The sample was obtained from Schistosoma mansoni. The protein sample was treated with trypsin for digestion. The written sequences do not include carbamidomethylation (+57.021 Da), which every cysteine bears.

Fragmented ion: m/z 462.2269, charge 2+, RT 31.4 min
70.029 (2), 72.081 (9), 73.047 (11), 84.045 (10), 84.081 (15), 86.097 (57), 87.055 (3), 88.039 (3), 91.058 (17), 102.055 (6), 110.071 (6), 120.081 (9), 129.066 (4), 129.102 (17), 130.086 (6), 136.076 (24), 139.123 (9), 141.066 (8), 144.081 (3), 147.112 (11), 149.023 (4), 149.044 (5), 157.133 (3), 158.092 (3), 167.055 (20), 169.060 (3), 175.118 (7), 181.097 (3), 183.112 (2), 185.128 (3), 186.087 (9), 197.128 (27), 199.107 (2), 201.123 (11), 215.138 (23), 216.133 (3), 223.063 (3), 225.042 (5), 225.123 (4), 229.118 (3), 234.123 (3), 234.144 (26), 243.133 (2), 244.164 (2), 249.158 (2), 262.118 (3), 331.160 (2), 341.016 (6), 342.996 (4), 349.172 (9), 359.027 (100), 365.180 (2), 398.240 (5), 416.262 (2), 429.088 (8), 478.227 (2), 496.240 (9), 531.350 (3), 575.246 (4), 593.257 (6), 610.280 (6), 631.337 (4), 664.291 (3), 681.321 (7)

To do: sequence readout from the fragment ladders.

With a charge of 2+, the precursor at m/z 462.2269 amounts to 922.439 Da as a neutral molecule.

The y ions, taken from the C-terminus, build up from water plus a proton (19.018):
y1 147.112: +128.094 = K
y2 234.144: +87.032 = S
y3 349.172: +115.028 = D
y4 496.240: +147.068 = F
y5 610.280: +114.040 = N
y6 681.321: +71.041 = A
Difference between MH+ and the last y ion: 242.13 = possibly E + L/I, or K + N

Sequence with mass gaps: <gap 242.13>ANFDSK.

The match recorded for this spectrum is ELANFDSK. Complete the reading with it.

242.13 = EL (calculated 242.127)
Its calculated mass is 922.440 Da, and the precursor gives 922.439.

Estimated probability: 99%
Marked peaks: {"84.045": "immonium E-H2O", "84.081": "immonium K-NH3", "86.097": "immonium L/I", "87.055": "immonium N", "88.039": "immonium D", "102.055": "a1", "120.081": "immonium F", "129.102": "y1-H2O", "130.086": "y1-NH3", "147.112": "y1", "215.138": "a2", "216.133": "y2-H2O", "225.123": "b2-H2O", "234.144": "y2", "243.133": "b2", "331.160": "y3-H2O", "349.172": "y3", "478.227": "y4-H2O", "496.240": "y4", "593.257": "y5-NH3", "610.280": "y5", "664.291": "y6-NH3", "681.321": "y6"}